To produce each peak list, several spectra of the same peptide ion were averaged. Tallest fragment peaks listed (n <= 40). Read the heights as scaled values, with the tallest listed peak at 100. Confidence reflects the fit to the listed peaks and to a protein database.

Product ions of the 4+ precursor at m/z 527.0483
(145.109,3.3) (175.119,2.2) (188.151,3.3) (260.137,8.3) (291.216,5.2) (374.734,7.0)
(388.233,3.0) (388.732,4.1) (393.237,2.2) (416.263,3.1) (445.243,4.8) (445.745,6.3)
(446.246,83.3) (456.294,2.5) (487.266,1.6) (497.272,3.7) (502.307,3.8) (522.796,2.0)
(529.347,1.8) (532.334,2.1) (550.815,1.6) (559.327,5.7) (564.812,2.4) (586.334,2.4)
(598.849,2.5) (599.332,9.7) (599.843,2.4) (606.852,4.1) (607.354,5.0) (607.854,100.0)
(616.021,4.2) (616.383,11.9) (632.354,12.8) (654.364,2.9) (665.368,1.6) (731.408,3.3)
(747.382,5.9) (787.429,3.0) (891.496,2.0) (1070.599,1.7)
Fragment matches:
  175.119 y1
  416.263 y3
  529.347 y4
  616.383 y5
  731.408 y6
  502.307 y7(2+)
  559.327 y8(2+)
  607.854 y9(2+)
  665.368 y10(2+)
  787.429 y12(2+)
  616.021 y13(3+)
  260.137 b1
  532.334 b2
  388.732 b4(2+)
  446.246 b5(2+)
  497.272 b9(3+)
  550.815 y8-NH3(2+)
  598.849 y9-H2O(2+)
  522.796 parent-NH3(4+)
  388.233 int K[+144.1021]D
  599.332 int DPNK[+144.1021]
  632.354 int K[+144.1021]PFD
  145.109 tag ion
Peptide matches:
#1 [+144.1021]-DK[+144.1021]PFDPNK[+144.1021]DSIIQR 0.99
Mods: an iTRAQ 4-plex tag on the N-terminus, an iTRAQ 4-plex tag on K2 and an iTRAQ 4-plex tag on K8
Matched intensity: 82%
Order taken from the database: P3-F4, I12-Q13

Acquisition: The sample was obtained from Plasmodium falciparum. Fragmentation mode: HCD.